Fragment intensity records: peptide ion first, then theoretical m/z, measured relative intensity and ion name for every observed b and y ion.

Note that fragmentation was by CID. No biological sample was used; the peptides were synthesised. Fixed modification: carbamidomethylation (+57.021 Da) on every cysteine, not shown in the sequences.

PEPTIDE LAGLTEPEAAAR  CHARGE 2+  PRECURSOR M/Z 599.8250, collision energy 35
Mz:175.12 | intensity:20 | id:y1
Mz:185.13 | intensity:60 | id:b2
Mz:242.15 | intensity:180 | id:b3
Mz:246.16 | intensity:40 | id:y2
Mz:307.67 | intensity:20 | id:y6^2
Mz:317.19 | intensity:40 | id:y3
Mz:355.23 | intensity:190 | id:b4
Mz:372.19 | intensity:10 | id:y7^2
Mz:388.23 | intensity:50 | id:y4
Mz:422.71 | intensity:70 | id:y8^2
Mz:456.28 | intensity:130 | id:b5
Mz:479.25 | intensity:30 | id:y9^2
Mz:507.76 | intensity:210 | id:y10^2
Mz:517.27 | intensity:80 | id:y5
Mz:543.28 | intensity:200 | id:y11^2
Mz:585.32 | intensity:610 | id:b6
Mz:614.33 | intensity:920 | id:y6
Mz:682.38 | intensity:50 | id:b7
Mz:743.37 | intensity:550 | id:y7
Mz:811.42 | intensity:50 | id:b8
Mz:844.42 | intensity:1000 | id:y8
Mz:882.46 | intensity:40 | id:b9
Mz:953.49 | intensity:40 | id:b10
Mz:957.50 | intensity:40 | id:y9
Mz:1014.52 | intensity:160 | id:y10
Mz:1024.53 | intensity:30 | id:b11
Mz:1085.56 | intensity:10 | id:y11

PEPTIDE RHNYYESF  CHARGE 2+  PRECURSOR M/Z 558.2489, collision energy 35
Mz:166.09 | intensity:80 | id:y1
Mz:253.12 | intensity:240 | id:y2
Mz:286.14 | intensity:30 | id:b4^2
Mz:294.17 | intensity:100 | id:b2
Mz:367.67 | intensity:50 | id:b5^2
Mz:382.16 | intensity:30 | id:y3
Mz:408.21 | intensity:70 | id:b3
Mz:432.19 | intensity:330 | id:b6^2
Mz:475.71 | intensity:1000 | id:b7^2
Mz:545.22 | intensity:60 | id:y4
Mz:571.27 | intensity:170 | id:b4
Mz:708.29 | intensity:30 | id:y5
Mz:734.34 | intensity:200 | id:b5
Mz:822.33 | intensity:50 | id:y6
Mz:863.38 | intensity:440 | id:b6
Mz:950.41 | intensity:90 | id:b7

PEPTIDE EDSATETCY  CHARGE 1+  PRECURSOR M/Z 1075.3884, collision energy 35
Mz:342.11 | intensity:80 | id:y2
Mz:443.16 | intensity:138 | id:y3
Mz:572.20 | intensity:184 | id:y4
Mz:633.24 | intensity:322 | id:b6
Mz:673.25 | intensity:322 | id:y5
Mz:734.28 | intensity:540 | id:b7
Mz:744.29 | intensity:69 | id:y6
Mz:831.32 | intensity:184 | id:y7
Mz:894.31 | intensity:1000 | id:b8
Mz:946.35 | intensity:34 | id:y8

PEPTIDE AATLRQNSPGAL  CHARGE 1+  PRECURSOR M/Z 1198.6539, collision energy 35
Mz:357.21 | intensity:43 | id:y4
Mz:444.25 | intensity:43 | id:y5
Mz:513.31 | intensity:435 | id:b5
Mz:641.37 | intensity:130 | id:b6
Mz:686.35 | intensity:130 | id:y7
Mz:755.42 | intensity:435 | id:b7
Mz:842.45 | intensity:696 | id:y8
Mz:939.50 | intensity:87 | id:b9
Mz:955.53 | intensity:261 | id:y9
Mz:996.52 | intensity:304 | id:b10
Mz:1056.58 | intensity:174 | id:y10
Mz:1067.56 | intensity:1000 | id:b11
Mz:1127.62 | intensity:87 | id:y11

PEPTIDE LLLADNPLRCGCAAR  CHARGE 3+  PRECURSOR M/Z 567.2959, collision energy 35
Mz:227.18 | intensity:90 | id:b2
Mz:340.26 | intensity:20 | id:b3
Mz:411.30 | intensity:10 | id:b4
Mz:503.81 | intensity:10 | id:b9^2
Mz:530.76 | intensity:30 | id:y9^2
Mz:587.78 | intensity:30 | id:y10^2
Mz:645.30 | intensity:90 | id:y11^2
Mz:680.81 | intensity:230 | id:y12^2
Mz:694.28 | intensity:10 | id:y6
Mz:737.42 | intensity:1000 | id:b7
Mz:793.90 | intensity:40 | id:y14^2

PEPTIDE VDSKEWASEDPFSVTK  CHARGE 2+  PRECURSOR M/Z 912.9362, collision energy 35
Mz:347.23 | intensity:30 | id:y3
Mz:430.23 | intensity:20 | id:b4
Mz:434.26 | intensity:40 | id:y4
Mz:540.76 | intensity:10 | id:y10^2
Mz:559.27 | intensity:100 | id:b5
Mz:581.33 | intensity:20 | id:y5
Mz:678.38 | intensity:680 | id:y6
Mz:698.33 | intensity:10 | id:y12^2
Mz:739.83 | intensity:20 | id:b13^2
Mz:745.35 | intensity:110 | id:b6
Mz:762.37 | intensity:70 | id:y13^2
Mz:789.36 | intensity:30 | id:b14^2
Mz:793.41 | intensity:160 | id:y7
Mz:805.89 | intensity:1000 | id:y14^2
Mz:816.39 | intensity:210 | id:b7
Mz:839.88 | intensity:40 | id:b15^2
Mz:863.40 | intensity:110 | id:y15^2
Mz:903.42 | intensity:650 | id:b8
Mz:922.45 | intensity:60 | id:y8
Mz:1009.48 | intensity:370 | id:y9
Mz:1032.46 | intensity:90 | id:b9
Mz:1080.52 | intensity:300 | id:y10
Mz:1147.49 | intensity:440 | id:b10
Mz:1244.54 | intensity:10 | id:b11
Mz:1266.60 | intensity:300 | id:y11
Mz:1391.61 | intensity:40 | id:b12
Mz:1395.64 | intensity:170 | id:y12
Mz:1478.64 | intensity:20 | id:b13
Mz:1577.71 | intensity:60 | id:b14
Mz:1678.76 | intensity:40 | id:b15

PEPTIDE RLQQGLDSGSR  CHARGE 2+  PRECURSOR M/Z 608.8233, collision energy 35
Mz:175.12 | intensity:20 | id:y1
Mz:319.17 | intensity:20 | id:y3
Mz:398.25 | intensity:30 | id:b3
Mz:406.20 | intensity:860 | id:y4
Mz:521.23 | intensity:30 | id:y5
Mz:526.31 | intensity:40 | id:b4
Mz:530.77 | intensity:20 | id:y10^2
Mz:583.33 | intensity:40 | id:b5
Mz:691.34 | intensity:40 | id:y7
Mz:696.42 | intensity:80 | id:b6
Mz:811.44 | intensity:1000 | id:b7
Mz:819.40 | intensity:20 | id:y8
Mz:898.47 | intensity:50 | id:b8
Mz:947.45 | intensity:30 | id:y9
Mz:955.50 | intensity:40 | id:b9
Mz:1042.53 | intensity:70 | id:b10
Mz:1060.54 | intensity:80 | id:y10

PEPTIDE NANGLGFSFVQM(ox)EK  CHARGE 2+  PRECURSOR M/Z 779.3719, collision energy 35
Mz:276.16 | intensity:23 | id:y2
Mz:300.13 | intensity:11 | id:b3
Mz:357.15 | intensity:34 | id:b4
Mz:423.19 | intensity:68 | id:y3
Mz:442.71 | intensity:34 | id:y7^2
Mz:470.24 | intensity:91 | id:b5
Mz:516.25 | intensity:34 | id:y8^2
Mz:527.26 | intensity:23 | id:b6
Mz:544.76 | intensity:23 | id:y9^2
Mz:551.25 | intensity:136 | id:y4
Mz:601.30 | intensity:45 | id:y10^2
Mz:629.81 | intensity:57 | id:y11^2
Mz:650.32 | intensity:205 | id:y5
Mz:674.33 | intensity:57 | id:b7
Mz:686.83 | intensity:318 | id:y12^2
Mz:722.35 | intensity:114 | id:y13^2
Mz:761.36 | intensity:1000 | id:b8
Mz:797.39 | intensity:182 | id:y6
Mz:884.42 | intensity:295 | id:y7
Mz:908.43 | intensity:34 | id:b9
Mz:1007.49 | intensity:68 | id:b10
Mz:1031.49 | intensity:182 | id:y8
Mz:1088.51 | intensity:636 | id:y9
Mz:1135.55 | intensity:45 | id:b11
Mz:1201.59 | intensity:68 | id:y10
Mz:1258.61 | intensity:193 | id:y11
Mz:1282.59 | intensity:102 | id:b12
Mz:1372.66 | intensity:45 | id:y12
Mz:1411.63 | intensity:91 | id:b13

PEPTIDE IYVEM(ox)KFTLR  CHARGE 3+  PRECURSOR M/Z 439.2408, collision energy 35
Mz:277.15 | intensity:100 | id:b2
Mz:376.22 | intensity:10 | id:b3
Mz:389.25 | intensity:20 | id:y3
Mz:406.23 | intensity:50 | id:y6^2
Mz:470.75 | intensity:40 | id:y7^2
Mz:520.28 | intensity:1000 | id:y8^2
Mz:601.82 | intensity:430 | id:y9^2

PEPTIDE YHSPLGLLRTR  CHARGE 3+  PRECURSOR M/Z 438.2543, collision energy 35
Mz:273.18 | intensity:30 | id:y4^2
Mz:301.13 | intensity:270 | id:b2
Mz:388.16 | intensity:30 | id:b3
Mz:432.27 | intensity:450 | id:y3
Mz:463.30 | intensity:190 | id:y8^2
Mz:506.82 | intensity:1000 | id:y9^2
Mz:575.35 | intensity:30 | id:y10^2

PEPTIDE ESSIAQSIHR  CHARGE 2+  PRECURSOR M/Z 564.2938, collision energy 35
Mz:175.12 | intensity:110 | id:y1
Mz:217.08 | intensity:20 | id:b2
Mz:304.11 | intensity:40 | id:b3
Mz:312.18 | intensity:340 | id:y2
Mz:320.68 | intensity:10 | id:y5^2
Mz:356.20 | intensity:130 | id:y6^2
Mz:412.74 | intensity:110 | id:y7^2
Mz:417.20 | intensity:30 | id:b4
Mz:425.26 | intensity:190 | id:y3
Mz:456.26 | intensity:390 | id:y8^2
Mz:488.24 | intensity:30 | id:b5
Mz:499.77 | intensity:190 | id:y9^2
Mz:512.29 | intensity:700 | id:y4
Mz:616.29 | intensity:20 | id:b6
Mz:640.35 | intensity:630 | id:y5
Mz:711.39 | intensity:1000 | id:y6
Mz:816.41 | intensity:10 | id:b8
Mz:824.47 | intensity:110 | id:y7
Mz:911.51 | intensity:90 | id:y8
Mz:953.47 | intensity:120 | id:b9

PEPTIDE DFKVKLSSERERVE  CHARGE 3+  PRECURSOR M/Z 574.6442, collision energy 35
Mz:344.69 | intensity:65 | id:y5^2
Mz:391.20 | intensity:32 | id:b3
Mz:403.23 | intensity:65 | id:y3
Mz:452.73 | intensity:32 | id:y7^2
Mz:490.27 | intensity:161 | id:b4
Mz:496.24 | intensity:161 | id:y8^2
Mz:517.78 | intensity:97 | id:b9^2
Mz:532.27 | intensity:97 | id:y4
Mz:552.79 | intensity:258 | id:y9^2
Mz:616.83 | intensity:709 | id:y10^2
Mz:666.37 | intensity:1000 | id:y11^2
Mz:730.41 | intensity:613 | id:y12^2
Mz:731.45 | intensity:161 | id:b6
Mz:738.40 | intensity:32 | id:b12^2
Mz:787.94 | intensity:65 | id:b13^2